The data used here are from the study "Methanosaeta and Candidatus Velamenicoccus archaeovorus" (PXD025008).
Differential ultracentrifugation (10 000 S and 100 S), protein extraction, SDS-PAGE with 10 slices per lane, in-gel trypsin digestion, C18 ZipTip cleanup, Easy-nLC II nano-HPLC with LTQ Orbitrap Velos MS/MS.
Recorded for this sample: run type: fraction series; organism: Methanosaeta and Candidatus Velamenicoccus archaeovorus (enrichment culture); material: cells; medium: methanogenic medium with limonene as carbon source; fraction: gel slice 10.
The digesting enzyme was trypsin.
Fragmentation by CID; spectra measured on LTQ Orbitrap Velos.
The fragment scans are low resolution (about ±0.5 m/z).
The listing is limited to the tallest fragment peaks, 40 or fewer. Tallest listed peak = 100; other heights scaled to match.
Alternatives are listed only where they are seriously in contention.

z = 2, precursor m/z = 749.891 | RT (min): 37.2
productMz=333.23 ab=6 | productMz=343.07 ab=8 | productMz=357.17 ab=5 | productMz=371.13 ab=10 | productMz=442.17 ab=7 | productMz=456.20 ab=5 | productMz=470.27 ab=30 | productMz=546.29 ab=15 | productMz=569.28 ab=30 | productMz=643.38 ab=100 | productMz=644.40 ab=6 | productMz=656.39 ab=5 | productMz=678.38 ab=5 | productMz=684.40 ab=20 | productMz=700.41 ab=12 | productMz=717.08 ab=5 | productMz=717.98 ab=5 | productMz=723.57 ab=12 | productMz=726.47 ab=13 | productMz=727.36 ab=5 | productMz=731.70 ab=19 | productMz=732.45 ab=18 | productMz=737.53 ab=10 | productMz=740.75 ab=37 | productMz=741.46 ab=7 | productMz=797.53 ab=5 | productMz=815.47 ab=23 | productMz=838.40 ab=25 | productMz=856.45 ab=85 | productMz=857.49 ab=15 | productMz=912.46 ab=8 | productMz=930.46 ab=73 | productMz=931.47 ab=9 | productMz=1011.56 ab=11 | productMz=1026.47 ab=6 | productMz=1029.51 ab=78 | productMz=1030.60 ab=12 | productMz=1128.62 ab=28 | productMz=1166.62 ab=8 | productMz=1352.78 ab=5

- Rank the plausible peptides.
  AADIVVDATPGGVGEK 99%

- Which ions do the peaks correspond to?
  643.38 (y7); 856.45 (b9); 1029.51 (y11); 930.46 (y10); 740.75 (precursor-H2O 2+); 569.28 (b6); 470.27 (b5); 1128.62 (y12); 838.40 (b9-H2O); 815.47 (y9); 684.40 (b7); 546.29 (y6); 857.49 (b9 iso1); 726.47 (y8-H2O); 1030.60 (y11 iso1); 1011.56 (y11-H2O); 371.13 (b4); 737.53 (b8-H2O); 931.47 (y10 iso1); 912.46 (y10-H2O); 343.07 (a4); 1166.62 (b13); 442.17 (a5); 333.23 (y3); 644.40 (y7 iso1); 656.39 (a7); 1352.78 (b15); 797.53 (y9-H2O)

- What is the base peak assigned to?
  Identity of m/z 643.38: y7 - the last 7 residues (PGGVGEK), charge 1+.

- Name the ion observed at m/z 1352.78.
  Ion b15 is the peak at m/z 1352.78: the first 15 residues (AADIVVDATPGGVGE), charge 1+.